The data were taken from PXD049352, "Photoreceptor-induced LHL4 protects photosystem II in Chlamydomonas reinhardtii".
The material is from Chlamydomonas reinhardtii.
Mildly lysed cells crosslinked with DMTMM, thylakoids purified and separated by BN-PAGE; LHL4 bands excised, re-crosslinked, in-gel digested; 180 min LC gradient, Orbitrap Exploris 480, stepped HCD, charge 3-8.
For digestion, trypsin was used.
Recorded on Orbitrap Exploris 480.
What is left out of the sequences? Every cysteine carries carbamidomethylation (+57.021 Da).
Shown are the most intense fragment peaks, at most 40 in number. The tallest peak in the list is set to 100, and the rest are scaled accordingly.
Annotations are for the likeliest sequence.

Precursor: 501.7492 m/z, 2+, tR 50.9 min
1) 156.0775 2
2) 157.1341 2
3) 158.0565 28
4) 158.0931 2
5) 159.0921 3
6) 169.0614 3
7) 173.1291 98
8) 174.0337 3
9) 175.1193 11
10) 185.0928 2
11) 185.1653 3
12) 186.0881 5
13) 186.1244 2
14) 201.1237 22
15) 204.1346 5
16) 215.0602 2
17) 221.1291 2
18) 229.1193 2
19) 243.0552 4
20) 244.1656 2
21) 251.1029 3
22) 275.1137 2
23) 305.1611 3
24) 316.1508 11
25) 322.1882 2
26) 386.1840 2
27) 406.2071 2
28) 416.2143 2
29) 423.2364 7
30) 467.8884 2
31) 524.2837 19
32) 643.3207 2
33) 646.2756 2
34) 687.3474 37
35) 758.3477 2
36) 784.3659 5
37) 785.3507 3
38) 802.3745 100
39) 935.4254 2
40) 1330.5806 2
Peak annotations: y1 +R = 175.1193; y2 +F = 322.1882; y3 +T = 423.2364; y4 +T = 524.2837; y5 +Y = 687.3474; y6 +D = 802.3745; b2 +SL = 201.1237; b3 +D = 316.1508; y1-NH3 = 158.0931; y2-NH3 = 305.1611; y3-NH3 = 406.2071; y6-H2O = 784.3659; y6-NH3 = 785.3507; a2 = 173.1291; internal LD = 229.1193
Match: SLDYTTFR, near certain, 99%
Chemical formula: C45H67N11O15
Source protein: NmrA-like domain-containing protein (CHLRE_02g142146v5, A8JDK2)
Location: 188-195
Taxon: Chlamydomonas reinhardtii
Precursor neutral mass: 1001.484 Da
Peptide ends: one end was not made by the enzyme
Residues the ladder does not order: S1-L2